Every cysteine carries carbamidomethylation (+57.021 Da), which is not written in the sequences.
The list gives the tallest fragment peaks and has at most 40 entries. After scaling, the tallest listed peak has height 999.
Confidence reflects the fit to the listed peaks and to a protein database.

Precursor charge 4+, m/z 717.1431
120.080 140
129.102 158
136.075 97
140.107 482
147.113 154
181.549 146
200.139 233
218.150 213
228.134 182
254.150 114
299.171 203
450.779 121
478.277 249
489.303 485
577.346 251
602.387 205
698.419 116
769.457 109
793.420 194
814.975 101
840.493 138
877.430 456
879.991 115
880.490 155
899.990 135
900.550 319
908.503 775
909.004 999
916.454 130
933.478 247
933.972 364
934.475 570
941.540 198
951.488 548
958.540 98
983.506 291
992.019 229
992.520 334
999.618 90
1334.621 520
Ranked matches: {"NLLHVTDTGVGMTREELVK[+56.0262]NLGTIAK": "90%"}
Mods: propionylation on K19; Molecular formula: C124H213N35O40S; Calculated mass: 2864.5430 Da; Precursor error: +0.1 ppm; Share of listed intensity explained: 73%; Bonds covered: 14 of 25; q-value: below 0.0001
Peak annotations:
120.080 140 ?
129.102 158 y1-H2O
136.075 97 ?
140.107 482 ?
147.113 154 y1
181.549 146 ?
200.139 233 a2
218.150 213 y2
228.134 182 b2
254.150 114 ?
299.171 203 int(K[+56.0262]N)
450.779 121 y8 2+
478.277 249 b4
489.303 485 y5
577.346 251 b5
602.387 205 y6
698.419 116 y7-H2O
769.457 109 ?
793.420 194 b7
814.975 101 ?
840.493 138 ?
877.430 456 b16 2+
879.991 115 y15 2+
880.490 155 y15 2+ M+1
899.990 135 y16-NH3 2+
900.550 319 y8
908.503 775 y16 2+
909.004 999 y16 2+ M+1
916.454 130 ?
933.478 247 b9-H2O
933.972 364 b17 2+
934.475 570 b17 2+ M+1
941.540 198 ?
951.488 548 b9
958.540 98 ?
983.506 291 b18 2+
992.019 229 ?
992.520 334 ?
999.618 90 y9
1334.621 520 ?

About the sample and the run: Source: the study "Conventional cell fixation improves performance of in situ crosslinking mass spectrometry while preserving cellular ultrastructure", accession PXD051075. Species in the dataset: Escherichia coli and Homo sapiens. Experimental condition: strain: A549; material: cells; treatment: no fixation; dose: 1 mM labeling reagent; time: 30 min labeling; medium: Ham's F-12K with 10% FBS. Digest: trypsin. Acquisition details: instrument Orbitrap Eclipse, fragmentation HCD.